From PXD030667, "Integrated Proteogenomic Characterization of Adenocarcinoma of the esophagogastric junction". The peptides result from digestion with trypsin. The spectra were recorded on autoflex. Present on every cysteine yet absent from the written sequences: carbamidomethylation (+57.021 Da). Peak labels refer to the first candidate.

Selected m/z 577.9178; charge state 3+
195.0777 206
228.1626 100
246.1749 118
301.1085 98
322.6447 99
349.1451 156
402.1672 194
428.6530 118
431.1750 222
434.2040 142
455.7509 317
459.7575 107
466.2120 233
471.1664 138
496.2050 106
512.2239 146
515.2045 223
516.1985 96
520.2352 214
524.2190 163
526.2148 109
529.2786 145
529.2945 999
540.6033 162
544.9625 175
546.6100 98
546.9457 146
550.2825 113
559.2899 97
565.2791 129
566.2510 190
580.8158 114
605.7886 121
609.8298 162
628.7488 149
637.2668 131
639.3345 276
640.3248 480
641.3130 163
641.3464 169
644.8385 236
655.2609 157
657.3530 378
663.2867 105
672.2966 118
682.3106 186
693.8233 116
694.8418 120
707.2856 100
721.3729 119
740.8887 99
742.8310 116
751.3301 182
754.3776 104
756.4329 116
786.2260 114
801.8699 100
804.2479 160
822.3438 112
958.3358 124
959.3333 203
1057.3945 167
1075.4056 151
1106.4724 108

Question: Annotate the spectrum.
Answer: y5 529.2945 | y6 657.3530 | y7 756.4329 | y9²⁺ 455.7509 | y12²⁺ 672.2966 | y14²⁺ 751.3301 | y15²⁺ 801.8699 | b6 655.2609 | b10 1075.4056 | y6-H2O 639.3345 | y6-NH3 640.3248 | y12-H2O²⁺ 663.2867 | y14-NH3²⁺ 742.8310 | b6-H2O 637.2668 | b7-H2O 804.2479 | b9-H2O 958.3358 | b10-H2O 1057.3945

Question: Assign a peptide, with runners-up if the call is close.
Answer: ETGTEHS[+79.9663]PGVQPADVK (95%)

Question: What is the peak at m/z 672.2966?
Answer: Peak m/z 672.2966 -> y12²⁺: the last 12 residues (EHSPGVQPADVK), charge 2+.